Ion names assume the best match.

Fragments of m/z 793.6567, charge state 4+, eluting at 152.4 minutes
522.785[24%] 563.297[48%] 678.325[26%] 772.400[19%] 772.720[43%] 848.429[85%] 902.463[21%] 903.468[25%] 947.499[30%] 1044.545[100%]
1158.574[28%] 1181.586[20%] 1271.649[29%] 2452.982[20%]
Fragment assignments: y8+ 947.499; y9+ 1044.545; y9++ 522.785; y10+ 1158.574
Candidate: FPFNKRYMELFDIQLANPQLMLDATR - tentative, 60%; something unlisted - tentative, 40%

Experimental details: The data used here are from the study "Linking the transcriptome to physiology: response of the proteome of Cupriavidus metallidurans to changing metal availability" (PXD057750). Sampled organism(s): Cupriavidus metallidurans CH34. Experimental condition: medium: Tris-buffered mineral salt medium with sodium gluconate. Protease for the digest: trypsin. Fragmentation was carried out by HCD, with Orbitrap Exploris 480 as the instrument.